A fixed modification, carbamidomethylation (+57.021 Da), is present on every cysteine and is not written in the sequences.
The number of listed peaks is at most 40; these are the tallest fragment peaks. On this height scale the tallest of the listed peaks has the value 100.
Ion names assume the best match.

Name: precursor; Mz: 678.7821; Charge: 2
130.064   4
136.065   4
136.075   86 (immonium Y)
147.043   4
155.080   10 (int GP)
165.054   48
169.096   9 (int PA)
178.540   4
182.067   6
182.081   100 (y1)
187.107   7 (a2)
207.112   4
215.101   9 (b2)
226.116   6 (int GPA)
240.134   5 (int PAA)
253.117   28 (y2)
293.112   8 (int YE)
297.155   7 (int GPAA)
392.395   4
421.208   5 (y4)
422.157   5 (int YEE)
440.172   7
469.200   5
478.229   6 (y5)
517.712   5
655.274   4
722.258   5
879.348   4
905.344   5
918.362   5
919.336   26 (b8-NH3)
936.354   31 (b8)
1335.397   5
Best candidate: VDYEENEGPAAY - 0.90
Mods: none; Calculated monoisotopic mass: 1355.5517 Da; Error: -1.5 ppm; Cleavages seen: 5 of 11; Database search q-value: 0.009; Protein's organism: Mus musculus; Neutral mass: 1355.550 Da; Order not fixed by the main ion series: V1-D2, Y3-E7, P9-A10

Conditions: The sample was sourced from Mus musculus. The sample: strain: HEK293T (expression host); material: purified recombinant ADAMTSL2-Myc-6xHis protein. Digestion was done with chymotrypsin. Fragmentation by HCD; spectra measured on Q Exactive.